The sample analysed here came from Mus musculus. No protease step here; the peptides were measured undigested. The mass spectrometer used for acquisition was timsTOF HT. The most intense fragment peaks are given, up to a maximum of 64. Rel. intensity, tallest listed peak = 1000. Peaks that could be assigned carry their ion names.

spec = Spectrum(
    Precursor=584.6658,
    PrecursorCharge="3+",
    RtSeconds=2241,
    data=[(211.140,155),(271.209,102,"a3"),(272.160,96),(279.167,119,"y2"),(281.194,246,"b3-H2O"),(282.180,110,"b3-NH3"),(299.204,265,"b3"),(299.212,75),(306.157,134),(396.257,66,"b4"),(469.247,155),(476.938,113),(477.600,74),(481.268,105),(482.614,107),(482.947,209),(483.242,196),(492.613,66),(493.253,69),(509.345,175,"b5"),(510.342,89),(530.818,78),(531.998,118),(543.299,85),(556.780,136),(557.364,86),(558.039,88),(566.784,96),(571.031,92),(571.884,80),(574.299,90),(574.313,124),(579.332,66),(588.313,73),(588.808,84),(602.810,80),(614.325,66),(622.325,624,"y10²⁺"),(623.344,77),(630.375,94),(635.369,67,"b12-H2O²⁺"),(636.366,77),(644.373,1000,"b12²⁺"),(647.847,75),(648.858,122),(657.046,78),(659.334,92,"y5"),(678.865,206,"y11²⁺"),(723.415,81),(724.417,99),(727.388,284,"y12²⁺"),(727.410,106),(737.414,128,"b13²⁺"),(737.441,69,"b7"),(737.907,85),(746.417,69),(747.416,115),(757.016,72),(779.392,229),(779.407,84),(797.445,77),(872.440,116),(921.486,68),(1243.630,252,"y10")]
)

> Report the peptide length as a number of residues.
Its length is 15 residues.

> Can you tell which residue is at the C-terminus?
Leucine or isoleucine [L/I].

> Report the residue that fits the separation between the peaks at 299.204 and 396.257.
A gap of 97.053 fits proline (P), residue mass 97.053.

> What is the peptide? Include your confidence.
KAVPLPMTVRGHWFL
Confidence: 0.99

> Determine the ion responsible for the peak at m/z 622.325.
m/z 622.325 corresponds to y10²⁺, i.e. the last 10 residues (PMTVRGHWFL), charge 2+.